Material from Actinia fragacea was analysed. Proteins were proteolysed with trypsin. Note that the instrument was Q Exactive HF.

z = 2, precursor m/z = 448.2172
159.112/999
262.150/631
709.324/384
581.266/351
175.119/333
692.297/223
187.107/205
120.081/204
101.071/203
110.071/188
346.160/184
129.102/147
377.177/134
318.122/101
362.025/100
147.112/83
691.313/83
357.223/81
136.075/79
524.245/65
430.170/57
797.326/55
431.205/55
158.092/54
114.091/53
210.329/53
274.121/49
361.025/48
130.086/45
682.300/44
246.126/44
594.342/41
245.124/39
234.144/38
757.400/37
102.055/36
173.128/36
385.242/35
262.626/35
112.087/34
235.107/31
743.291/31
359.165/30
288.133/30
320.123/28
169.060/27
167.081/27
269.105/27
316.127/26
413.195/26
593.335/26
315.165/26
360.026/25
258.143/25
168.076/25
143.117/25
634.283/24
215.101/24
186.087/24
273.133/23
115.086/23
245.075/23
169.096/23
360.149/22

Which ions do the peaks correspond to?
y1 +R (175.119), y2 +S (262.150), y3 +D (377.177), y4 +F (524.245), y4++ (262.626), y5 +G (581.266), y6 +Q (709.324), b2 +SV (187.107), b3 +Q (315.165), b6 +GFD (634.283), y1-NH3 (158.092), y2-NH3 (245.124), y3-H2O (359.165), y3-NH3 (360.149), y6-H2O (691.313), y6-NH3 (692.297), y6-H2O++ (346.160), b2-H2O (169.096), a2 (159.112), int(QG) (186.087), int(GFD) (320.123), Imm-Q (101.071), Imm-R-NH3 (112.087), Imm-F (120.081)

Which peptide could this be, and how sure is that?
SVQGFDSR (confidence 99%)

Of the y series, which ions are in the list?
y1, y2, y3, y4, y5 and y6.

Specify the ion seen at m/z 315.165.
m/z 315.165 represents b3, namely the first 3 residues (SVQ), charge 1+.

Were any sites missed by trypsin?
It has none.